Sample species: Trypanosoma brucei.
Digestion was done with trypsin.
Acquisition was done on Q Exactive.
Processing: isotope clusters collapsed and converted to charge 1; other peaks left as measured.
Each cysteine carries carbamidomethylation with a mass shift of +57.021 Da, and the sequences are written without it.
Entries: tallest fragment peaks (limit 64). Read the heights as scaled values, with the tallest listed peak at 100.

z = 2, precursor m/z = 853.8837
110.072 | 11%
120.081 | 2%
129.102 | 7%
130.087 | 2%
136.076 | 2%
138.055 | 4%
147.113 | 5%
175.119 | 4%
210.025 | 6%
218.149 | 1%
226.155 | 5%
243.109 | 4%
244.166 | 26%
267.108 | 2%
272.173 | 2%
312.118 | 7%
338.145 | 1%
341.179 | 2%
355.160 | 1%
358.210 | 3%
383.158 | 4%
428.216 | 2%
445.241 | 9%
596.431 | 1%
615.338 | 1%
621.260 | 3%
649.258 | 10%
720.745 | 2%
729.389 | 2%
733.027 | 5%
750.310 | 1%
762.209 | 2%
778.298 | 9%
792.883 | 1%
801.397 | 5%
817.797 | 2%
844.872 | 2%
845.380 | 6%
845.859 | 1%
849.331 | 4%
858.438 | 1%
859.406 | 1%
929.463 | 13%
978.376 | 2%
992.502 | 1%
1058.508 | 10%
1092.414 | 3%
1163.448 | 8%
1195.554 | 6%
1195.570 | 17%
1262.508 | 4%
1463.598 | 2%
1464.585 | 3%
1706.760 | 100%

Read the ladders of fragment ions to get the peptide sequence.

Since the precursor at m/z 853.8837 has charge 2+, its neutral mass is 1705.753 Da.

Start at 19.018 (water plus a proton) and follow the y series from the C-terminus:
y1 147.113: +128.095 = K
y2 244.166: +97.053 = P
y3 358.210: +114.044 = N
y4 445.241: +87.031 = S
y6 615.338: +170.097 = a gap that may be A + V, or G + L/I (this step gives no order)
y7 729.389: +114.051 = N
y8 858.438: +129.049 = E
y9 929.463: +71.025 = A
y10 1058.508: +129.045 = E
y11 1195.570: +137.062 = H
End of the y ladder to MH+: 511.19 = an unassigned stretch

b series, read from the N-terminus, starting from a proton (1.007):
b ion 312.118: +311.111 = an unassigned stretch
b ion 383.158: +71.040 = A
b ion 649.258: +266.100 = a gap that may be E + H (this step gives no order)
b ion 778.298: +129.040 = E
b ion 849.331: +71.033 = A
b ion 978.376: +129.045 = E
b ion 1092.414: +114.038 = N
b ion 1163.448: +71.034 = A
b ion 1262.508: +99.060 = V
b ion 1463.598: +201.090 = a gap that may be N + S (this step gives no order)
Beyond the last b ion, up to the whole peptide (MH+, less water): 225.15 = a gap that may be K + P (this step gives no order)

Joining the ladders at b 383.158 and y 1195.570: 129.04 = E

Sequence with mass gaps: (311.111 Da)AEHEAENAVSNPK.

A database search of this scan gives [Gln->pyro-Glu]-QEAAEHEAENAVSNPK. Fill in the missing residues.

The gap of 311.111 is [Gln->pyro-Glu]-QEA, calculated 311.112.
Calculated mass 1705.754 Da; observed 1705.753 Da.

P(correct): 99%
Matched peaks: p 1706.760 | y2 244.166 | y11 1195.570 | y9 929.463 | immonium H 110.072 | y10 1058.508 | b6 649.258 | y4 445.241 | b7 778.298 | b11 1163.448 | y1-H2O 129.102 | b3 312.118 | p-NH3^2+ 845.380 | y2-H2O 226.155 | y1 147.113 | b8 849.331 | b12 1262.508 | b4 383.158 | a6 621.260 | y3 358.210 | b10 1092.414 | y3-NH3 341.179 | b9 978.376 | y4-NH3 428.216 | internal EH 267.108 | y1-NH3 130.087 | p-H2O^2+ 844.872 | b14 1463.598 | y7 729.389 | internal AEH 338.145 | a4 355.160 | y8 858.438 | y6 615.338